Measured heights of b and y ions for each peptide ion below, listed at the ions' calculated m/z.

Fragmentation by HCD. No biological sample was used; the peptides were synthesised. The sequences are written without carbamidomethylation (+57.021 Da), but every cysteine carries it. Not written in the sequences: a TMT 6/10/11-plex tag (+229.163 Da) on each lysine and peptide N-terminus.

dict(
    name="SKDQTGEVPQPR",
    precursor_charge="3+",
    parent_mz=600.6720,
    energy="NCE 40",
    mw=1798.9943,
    mass_to_charge=np.array([175.119, 272.172, 317.202, 337.734, 395.247, 400.230, 459.276, 497.283, 509.800, 538.311, 596.352, 602.832, 652.367, 700.893, 725.394, 742.407, 764.922, 782.416, 813.449, 883.463, 1011.522, 1126.549, 1204.657, 1303.726]),
    rel=np.array([42.0, 24.0, 6.0, 6.0, 96.0, 2.0, 11.0, 32.0, 9.0, 15.0, 29.0, 100.0, 35.0, 2.0, 5.0, 5.0, 3.0, 16.0, 15.0, 12.0, 30.0, 8.0, 8.0, 3.0]),
    ann=["y1+", "y2+", "b1+", "b2++", "b3++", "y3+", "b4++", "y4+", "b5++", "b6++", "y5+", "b7++", "b8++", "b9++", "y6+", "y11++", "b10++", "y7+", "b11++", "y8+", "y9+", "y10+", "b7+", "b8+"]
)

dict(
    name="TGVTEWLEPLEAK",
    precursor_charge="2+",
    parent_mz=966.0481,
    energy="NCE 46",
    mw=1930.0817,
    mass_to_charge=np.array([331.218, 376.276, 388.239, 447.313, 487.308, 576.355, 588.355, 717.398, 786.492, 903.477, 915.535, 1016.561, 1028.619, 1145.604]),
    rel=np.array([49.0, 44.0, 100.0, 50.0, 75.0, 20.0, 51.0, 96.0, 28.0, 24.0, 3.0, 8.0, 1.0, 4.0]),
    ann=["b1+", "y1+", "b2+", "y2+", "b3+", "y3+", "b4+", "b5+", "y5+", "b6+", "y6+", "b7+", "y7+", "b8+"]
)

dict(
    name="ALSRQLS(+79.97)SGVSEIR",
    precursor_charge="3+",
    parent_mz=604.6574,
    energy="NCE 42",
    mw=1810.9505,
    mass_to_charge=np.array([175.119, 288.203, 301.207, 329.216, 393.245, 414.291, 417.246, 449.787, 501.323, 504.278, 603.346, 657.424, 660.367, 747.400]),
    rel=np.array([74.0, 100.0, 17.0, 27.0, 12.0, 19.0, 3.0, 4.0, 16.0, 13.0, 8.0, 8.0, 15.0, 13.0]),
    ann=["y1+", "y2+", "b1+", "b4++", "b5++", "b2+", "y3+", "b6++", "b3+", "y4+", "y5+", "b4+", "y6+", "y7+"]
)

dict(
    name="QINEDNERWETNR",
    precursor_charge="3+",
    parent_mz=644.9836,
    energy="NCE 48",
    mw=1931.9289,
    mass_to_charge=np.array([175.119, 289.162, 358.229, 390.210, 431.220, 471.313, 495.741, 519.252, 552.763, 585.356, 610.276, 614.810, 705.331, 714.398, 772.371, 788.361, 829.425, 943.468, 1072.511]),
    rel=np.array([60.0, 10.0, 100.0, 29.0, 5.0, 32.0, 1.0, 18.0, 10.0, 20.0, 2.0, 3.0, 21.0, 5.0, 2.0, 1.0, 11.0, 2.0, 2.0]),
    ann=["y1+", "y2+", "b1+", "y3+", "y6++", "b2+", "y7++", "y4+", "y8++", "b3+", "y9++", "b8++", "y5+", "b4+", "b10++", "y12++", "b5+", "b6+", "b7+"]
)

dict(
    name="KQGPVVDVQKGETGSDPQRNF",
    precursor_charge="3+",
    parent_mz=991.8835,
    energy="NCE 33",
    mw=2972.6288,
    mass_to_charge=np.array([436.230, 484.818, 534.352, 587.428, 591.866, 641.400, 661.342, 705.429, 715.487, 772.508, 776.369, 782.899, 884.058, 896.463, 912.569, 920.422, 953.976, 968.629, 1021.470, 1027.614, 1056.125, 1067.698, 1099.641, 1130.082, 1157.155, 1182.725, 1194.111, 1207.534]),
    rel=np.array([1.0, 1.0, 1.0, 6.0, 6.0, 2.0, 100.0, 2.0, 3.0, 2.0, 1.0, 2.0, 7.0, 19.0, 1.0, 1.0, 1.0, 2.0, 3.0, 3.0, 2.0, 2.0, 2.0, 2.0, 96.0, 14.0, 1.0, 3.0]),
    ann=["y3+", "b5++", "b6++", "b1+", "b7++", "b8++", "y5+", "b9++", "b2+", "b3+", "y6+", "y12++", "b10++", "y14++", "b11++", "y8+", "y15++", "b5+", "y9+", "b13++", "b14++", "b6+", "b15++", "y19++", "b16++", "b7+", "y20++", "y11+"]
)

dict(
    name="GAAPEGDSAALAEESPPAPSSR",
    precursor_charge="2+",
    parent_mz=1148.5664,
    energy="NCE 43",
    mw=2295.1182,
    mass_to_charge=np.array([175.119, 262.151, 287.192, 358.229, 429.266, 446.236, 517.273, 614.326, 655.361, 711.378, 712.383, 798.410, 827.410, 914.442, 927.453, 985.479, 1056.516, 1127.533, 1169.600, 1240.617, 1311.654, 1469.723]),
    rel=np.array([16.0, 4.0, 49.0, 100.0, 57.0, 21.0, 4.0, 11.0, 12.0, 44.0, 17.0, 25.0, 19.0, 7.0, 8.0, 9.0, 15.0, 5.0, 5.0, 5.0, 2.0, 9.0]),
    ann=["y1+", "y2+", "b1+", "b2+", "b3+", "y4+", "y5+", "y6+", "b5+", "y7+", "b6+", "y8+", "b7+", "b8+", "y9+", "b9+", "b10+", "y11+", "b11+", "y12+", "y13+", "y15+"]
)

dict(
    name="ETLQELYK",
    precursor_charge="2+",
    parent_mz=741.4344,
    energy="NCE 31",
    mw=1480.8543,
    mass_to_charge=np.array([359.213, 376.276, 460.260, 539.339, 573.345, 652.423, 701.403, 781.466, 830.446, 909.524, 943.530, 1022.608, 1106.593, 1123.656]),
    rel=np.array([72.0, 83.0, 63.0, 73.0, 72.0, 67.0, 74.0, 60.0, 100.0, 74.0, 72.0, 49.0, 57.0, 83.0]),
    ann=["b1+", "y1+", "b2+", "y2+", "b3+", "y3+", "b4+", "y4+", "b5+", "y5+", "b6+", "y6+", "b7+", "y7+"]
)

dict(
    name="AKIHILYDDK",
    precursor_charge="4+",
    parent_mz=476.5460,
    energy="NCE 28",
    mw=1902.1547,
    mass_to_charge=np.array([303.541, 341.236, 376.276, 378.930, 385.200, 386.278, 433.285, 441.742, 454.808, 471.627, 491.303, 509.969, 511.350, 567.892, 606.330, 649.423, 769.393, 882.477]),
    rel=np.array([16.0, 24.0, 10.0, 17.0, 3.0, 8.0, 4.0, 3.0, 100.0, 11.0, 14.0, 3.0, 43.0, 17.0, 26.0, 1.0, 28.0, 6.0]),
    ann=["b4+++", "b5+++", "y1+", "b6+++", "y4++", "b3++", "b7+++", "y5++", "b4++", "b8+++", "y2+", "b9+++", "b5++", "b6++", "y3+", "b7++", "y4+", "y5+"]
)

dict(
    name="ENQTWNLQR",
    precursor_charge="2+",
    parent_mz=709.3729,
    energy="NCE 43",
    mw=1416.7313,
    mass_to_charge=np.array([175.119, 303.178, 359.213, 409.219, 416.262, 473.256, 530.305, 601.314, 702.362, 716.384, 817.432, 888.441, 945.490, 1002.484, 1059.533, 1115.568]),
    rel=np.array([100.0, 18.0, 47.0, 3.0, 13.0, 30.0, 10.0, 43.0, 48.0, 10.0, 8.0, 13.0, 5.0, 23.0, 14.0, 3.0]),
    ann=["y1+", "y2+", "b1+", "y6++", "y3+", "b2+", "y4+", "b3+", "b4+", "y5+", "y6+", "b5+", "y7+", "b6+", "y8+", "b7+"]
)

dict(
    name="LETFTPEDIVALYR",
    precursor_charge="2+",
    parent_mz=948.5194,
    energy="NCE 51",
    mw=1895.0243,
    mass_to_charge=np.array([175.119, 338.182, 343.254, 451.266, 472.297, 522.303, 573.345, 621.372, 720.413, 734.456, 821.461, 849.483, 1047.556, 1075.578, 1162.583]),
    rel=np.array([79.0, 17.0, 75.0, 6.0, 100.0, 9.0, 67.0, 5.0, 40.0, 20.0, 29.0, 3.0, 1.0, 3.0, 11.0]),
    ann=["y1+", "y2+", "b1+", "y3+", "b2+", "y4+", "b3+", "y5+", "b4+", "y6+", "b5+", "y7+", "b7+", "y9+", "b8+"]
)

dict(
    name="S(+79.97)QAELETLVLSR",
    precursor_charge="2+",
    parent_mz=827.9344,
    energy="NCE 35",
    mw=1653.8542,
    mass_to_charge=np.array([175.119, 262.151, 375.235, 397.169, 474.303, 587.388, 596.264, 688.435, 725.307, 817.478, 838.391, 930.562, 967.434, 1059.604, 1258.700, 1280.634]),
    rel=np.array([100.0, 40.0, 26.0, 80.0, 28.0, 22.0, 20.0, 62.0, 37.0, 27.0, 17.0, 49.0, 17.0, 35.0, 37.0, 9.0]),
    ann=["y1+", "y2+", "y3+", "b1+", "y4+", "y5+", "b3+", "y6+", "b4+", "y7+", "b5+", "y8+", "b6+", "y9+", "y11+", "b9+"]
)

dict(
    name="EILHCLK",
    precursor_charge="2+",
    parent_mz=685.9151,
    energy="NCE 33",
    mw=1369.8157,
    mass_to_charge=np.array([359.213, 376.276, 393.728, 450.270, 472.297, 489.360, 506.812, 585.381, 649.390, 722.440, 786.449, 882.471, 899.533, 995.555, 1012.617]),
    rel=np.array([100.0, 79.0, 16.0, 3.0, 88.0, 40.0, 8.0, 96.0, 93.0, 46.0, 90.0, 24.0, 48.0, 18.0, 24.0]),
    ann=["b1+", "y1+", "y4++", "y5++", "b2+", "y2+", "y6++", "b3+", "y3+", "b4+", "y4+", "b5+", "y5+", "b6+", "y6+"]
)